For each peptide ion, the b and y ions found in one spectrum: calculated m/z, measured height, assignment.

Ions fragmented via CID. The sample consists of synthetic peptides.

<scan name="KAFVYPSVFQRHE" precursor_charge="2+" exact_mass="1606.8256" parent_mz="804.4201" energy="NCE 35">
<moz>285.119 347.208 441.220 446.276 446.750 500.254 569.279 581.786 609.340 631.320 662.364 704.854 706.392 716.347 730.893 740.373 815.416 892.493 902.448 999.501 1039.561 1162.564 1167.620 1261.632 1323.721 1408.701 1479.738</moz>
<I>2 3 3 10 3 4 3 10 30 3 2 18 4 14 30 20 1 4 6 100 2 35 3 7 3 2 2</I>
<annotation>"y2" "b3" "y3" "b4" "b8++" "y8++" "y4" "y9++" "b5" "y10++" "b11++" "y11++" "b6" "y5" "b12++" "y12++" "y6" "b8" "y7" "y8" "b9" "y9" "b10" "y10" "b11" "y11" "y12"</annotation>
</scan>

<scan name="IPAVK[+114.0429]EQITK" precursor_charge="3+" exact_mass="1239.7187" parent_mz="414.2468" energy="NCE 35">
<moz>147.113 211.144 248.160 312.197 361.245 376.719 381.250 430.745 440.748 480.280 489.303 497.290 515.798 547.814 564.325 618.346</moz>
<I>1 2 3 4 5 48 4 6 3 2 5 5 18 4 100 3</I>
<annotation>"y1" "b2" "y2" "b5++" "y3" "b6++" "b4" "y6++" "b7++" "y7++" "y4" "b8++" "y8++" "b9++" "y9++" "y5"</annotation>
</scan>

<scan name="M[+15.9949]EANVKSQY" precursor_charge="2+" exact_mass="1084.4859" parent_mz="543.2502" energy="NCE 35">
<moz>182.081 263.137 277.085 310.140 312.671 345.168 348.122 369.693 388.684 397.172 405.211 452.713 462.165 469.733 525.267 561.234 624.335 689.329 738.378 776.361 809.415 904.419 938.458</moz>
<I>17 2 19 4 1 3 24 1 4 23 3 44 20 5 100 55 18 7 39 9 41 22 3</I>
<annotation>"y1" "y4++" "b2" "y2" "y5++" "b6++" "b3" "y6++" "b7++" "y3" "y7++" "b8++" "b4" "y8++" "y4" "b5" "y5" "b6" "y6" "b7" "y7" "b8" "y8"</annotation>
</scan>

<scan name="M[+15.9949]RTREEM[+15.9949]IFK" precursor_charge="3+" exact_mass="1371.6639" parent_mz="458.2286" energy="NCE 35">
<moz>147.113 277.654 281.150 294.181 345.671 407.265 410.193 483.710 484.747 535.271 540.252 554.301 613.786 683.343 812.386</moz>
<I>6 2 1 6 3 6 9 18 2 4 35 3 100 1 1</I>
<annotation>"y1" "y4++" "b4++" "y2" "b5++" "y3" "b6++" "b7++" "y7++" "y8++" "b8++" "y4" "b9++" "y5" "y6"</annotation>
</scan>

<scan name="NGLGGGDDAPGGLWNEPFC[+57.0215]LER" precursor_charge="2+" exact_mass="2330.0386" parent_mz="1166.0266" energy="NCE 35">
<moz>417.246 456.220 571.247 577.276 686.274 710.838 724.345 739.348 757.311 787.875 821.397 823.393 911.385 950.440 966.931 968.407 995.442 1023.952 1064.483 1080.494 1081.491 1109.005 1250.562 1267.570 1363.646 1381.613 1420.668 1477.689 1510.656 1574.742 1645.779 1754.777 1760.806 1875.833 1914.807 1932.854</moz>
<I>2 1 4 9 10 1 3 20 7 13 71 10 2 22 3 2 6 27 33 8 11 11 44 8 9 6 8 6 18 100 18 3 5 2 1 1</I>
<annotation>"y3" "b6" "b7" "y4" "b8" "y11++" "y5" "y12++" "b9" "y13++" "y6" "y14++" "b11" "y7" "y17++" "b12" "y18++" "y19++" "y8" "y20++" "b13" "y21++" "y9" "b14" "y10" "b15" "y11" "y12" "b16" "y13" "y14" "b18" "y15" "y16" "b19" "y17"</annotation>
</scan>